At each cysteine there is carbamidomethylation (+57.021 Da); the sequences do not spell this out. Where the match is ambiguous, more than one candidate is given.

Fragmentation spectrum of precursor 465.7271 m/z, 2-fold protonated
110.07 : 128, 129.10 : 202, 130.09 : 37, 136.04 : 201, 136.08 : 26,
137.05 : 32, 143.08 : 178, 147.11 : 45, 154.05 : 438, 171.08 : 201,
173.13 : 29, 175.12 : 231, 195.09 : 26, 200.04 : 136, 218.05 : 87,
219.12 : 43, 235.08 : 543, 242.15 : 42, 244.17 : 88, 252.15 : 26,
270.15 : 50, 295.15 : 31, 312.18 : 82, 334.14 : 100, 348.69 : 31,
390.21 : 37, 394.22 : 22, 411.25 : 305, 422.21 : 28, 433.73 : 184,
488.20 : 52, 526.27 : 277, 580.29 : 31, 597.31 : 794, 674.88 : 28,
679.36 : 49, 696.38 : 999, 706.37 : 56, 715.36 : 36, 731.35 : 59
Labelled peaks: Imm-H at 110.07 | b2-CH4SO at 171.08 | y1 at 175.12 | b2 at 235.08 | b3-CH4SO at 270.15 | y2-NH3 at 295.15 | y2 at 312.18 | b3 at 334.14 | y6(2+) at 348.69 | y7-CH4SO(2+) at 390.21 | y3-NH3 at 394.22 | y3 at 411.25 | y7(2+) at 422.21 | precursor-CH4SO(2+) at 433.73 | y4 at 526.27 | y5-NH3 at 580.29 | y5 at 597.31 | y6-NH3 at 679.36 | y6 at 696.38
Assignment: SM[Oxidation]VADVHR (firm, 99%)
PTMs: oxidation on M2
Monoisotopic mass: 929.4389 Da
Error: +0.8 ppm
Explained intensity: 69%
Cleavages seen: 7 of 7
Residues the ladder does not order: none

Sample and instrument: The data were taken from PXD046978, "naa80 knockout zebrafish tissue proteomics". The sample comes from Danio rerio. Conditions of this sample: material: gut; genotype: wild type. Peptides were produced with trypsin as the protease. Instrument: Orbitrap Exploris 480; fragmentation: HCD.